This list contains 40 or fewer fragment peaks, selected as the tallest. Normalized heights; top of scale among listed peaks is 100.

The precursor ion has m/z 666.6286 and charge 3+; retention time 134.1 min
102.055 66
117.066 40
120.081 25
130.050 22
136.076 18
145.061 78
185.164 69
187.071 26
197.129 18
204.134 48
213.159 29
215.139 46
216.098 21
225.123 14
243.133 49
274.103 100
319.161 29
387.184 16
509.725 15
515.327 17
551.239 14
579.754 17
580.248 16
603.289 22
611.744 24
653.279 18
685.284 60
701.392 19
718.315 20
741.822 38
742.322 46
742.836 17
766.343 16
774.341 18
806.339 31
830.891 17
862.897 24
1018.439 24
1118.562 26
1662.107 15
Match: SGELEIFGM[+15.9949]HYDFHDGK
Estimated probability: 99%
Next best: none found
Elemental formula: C89H124N22O29S
Theoretical neutral mass: 1996.8625 Da
Precursor mass error: +0.7 ppm
Backbone bonds with an ion: 11 of 16
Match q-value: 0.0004
Protein match: Carbonic anhydrase (LOC112284757, A0A2K1KBP3)
Position in protein: 269-285
Protein's organism: Physcomitrium patens
Matched peaks:
ion	m/z
imm(E)	102.055
a2+	117.066
imm(F)	120.081
imm(Y)	136.076
b2+	145.061
internal GE	187.071
y2+	204.134
internal EL-CO	215.139
internal EL-H2O	225.123
internal EL	243.133
b3+	274.103
y3+	319.161
b4+	387.184
y8++	509.725
y10-CH4SO++	579.754
y5+	603.289
y10++	611.744
y11++	685.284
y6+	718.315
y12++	741.822
y12++ isotope	742.322
y13++	806.339
y14-CH4SO++	830.891
y14++	862.897
y8+	1018.439

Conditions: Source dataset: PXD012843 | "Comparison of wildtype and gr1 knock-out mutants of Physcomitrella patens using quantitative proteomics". This one is from Physcomitrium patens. The sample: material: protonema; treatment: low light; mixed genotypes: wild type background (plastid roGFP2 sensor line) and gr1 knockout. The digestion used trypsin. Acquisition details: instrument Q Exactive, fragmentation HCD.